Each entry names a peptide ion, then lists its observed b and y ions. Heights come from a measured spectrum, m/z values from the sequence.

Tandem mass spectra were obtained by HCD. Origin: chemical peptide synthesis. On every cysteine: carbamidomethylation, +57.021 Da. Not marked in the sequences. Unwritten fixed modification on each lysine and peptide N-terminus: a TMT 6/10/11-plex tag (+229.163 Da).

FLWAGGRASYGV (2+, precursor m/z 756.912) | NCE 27
	175.108 (int. 4) [y2]
	338.171 (int. 11) [y3]
	377.239 (int. 100) [b1]
	490.323 (int. 99) [b2]
	509.295 (int. 31) [b7++]
	544.814 (int. 13) [b8++]
	588.330 (int. 19) [b9++]
	669.861 (int. 42) [b10++]
	676.402 (int. 48) [b3]
	747.439 (int. 47) [b4]
	766.384 (int. 38) [y8]
	804.461 (int. 8) [b5]
	837.421 (int. 58) [y9]
	861.482 (int. 6) [b6]
	1023.501 (int. 65) [y10]
	1136.585 (int. 52) [y11]

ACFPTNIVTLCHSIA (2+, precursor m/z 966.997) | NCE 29
	301.207 (int. 6) [b1]
	427.230 (int. 28) [y4]
	461.238 (int. 6) [b2]
	587.261 (int. 25) [y5]
	608.306 (int. 34) [b3]
	700.345 (int. 6) [y6]
	801.392 (int. 16) [y7]
	806.407 (int. 3) [b5]
	822.415 (int. 44) [b12++]
	865.931 (int. 100) [b13++]
	900.461 (int. 6) [y8]
	920.450 (int. 12) [b6]
	922.473 (int. 47) [b14++]
	1033.534 (int. 22) [b7]
	1132.602 (int. 31) [b8]
	1233.650 (int. 16) [b9]
	1325.688 (int. 3) [y12]
	1346.734 (int. 12) [b10]
	1506.765 (int. 16) [b11]

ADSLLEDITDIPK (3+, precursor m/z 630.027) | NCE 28
	237.168 (int. 8) [y2++]
	376.276 (int. 5) [y1]
	473.328 (int. 100) [y2]
	586.413 (int. 5) [y3]
	616.350 (int. 12) [b4]
	701.440 (int. 10) [y4]
	729.434 (int. 12) [b5]
	802.487 (int. 8) [y5]
	858.477 (int. 10) [b6]
	973.504 (int. 35) [b7]
	1086.588 (int. 3) [b8]
	1302.663 (int. 10) [b10]
	1415.747 (int. 2) [b11]

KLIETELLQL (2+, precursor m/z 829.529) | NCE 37
	132.102 (int. 1) [y1]
	260.160 (int. 4) [y2]
	373.245 (int. 1) [y3]
	522.347 (int. 11) [b5++]
	586.868 (int. 100) [b6++]
	643.410 (int. 60) [b7++]
	699.952 (int. 14) [b8++]
	763.982 (int. 5) [b9++]
	813.596 (int. 3) [b3]
	942.639 (int. 3) [b4]
	1043.687 (int. 2) [b5]
	1172.729 (int. 11) [b6]
	1285.813 (int. 7) [b7]
	1398.897 (int. 3) [b8]

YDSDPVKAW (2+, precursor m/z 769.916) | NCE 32
	205.097 (int. 2) [y1]
	393.234 (int. 9) [b1]
	508.260 (int. 26) [b2]
	595.292 (int. 6) [b3]
	632.353 (int. 33) [b7++]
	633.392 (int. 13) [y3]
	667.871 (int. 21) [b8++]
	710.319 (int. 100) [b4]
	807.372 (int. 3) [b5]
	829.513 (int. 89) [y5]
	906.441 (int. 8) [b6]
	944.540 (int. 3) [y6]
	1031.572 (int. 18) [y7]
	1146.599 (int. 9) [y8]

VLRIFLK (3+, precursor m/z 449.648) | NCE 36
	245.184 (int. 3) [y2++]
	299.716 (int. 56) [b3++]
	318.718 (int. 3) [y3++]
	329.239 (int. 40) [b1]
	356.258 (int. 3) [b4++]
	376.276 (int. 90) [y1]
	429.792 (int. 10) [b5++]
	442.323 (int. 28) [b2]
	453.310 (int. 4) [y5++]
	486.334 (int. 8) [b6++]
	489.360 (int. 100) [y2]
	509.852 (int. 19) [y6++]
	598.424 (int. 2) [b3]
	636.428 (int. 72) [y3]
	749.512 (int. 32) [y4]
	858.576 (int. 3) [b5]
	971.660 (int. 3) [b6]

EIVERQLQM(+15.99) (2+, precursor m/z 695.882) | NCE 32
	166.053 (int. 15) [y1]
	294.112 (int. 7) [y2]
	359.213 (int. 52) [b1]
	428.758 (int. 30) [b5++]
	472.297 (int. 33) [b2]
	492.787 (int. 19) [b6++]
	549.329 (int. 33) [b7++]
	571.365 (int. 41) [b3]
	613.359 (int. 100) [b8++]
	691.356 (int. 7) [y5]
	700.408 (int. 52) [b4]
	820.398 (int. 7) [y6]
	856.509 (int. 15) [b5]
	919.467 (int. 15) [y7]
	1032.551 (int. 22) [y8]
	1225.710 (int. 7) [b8]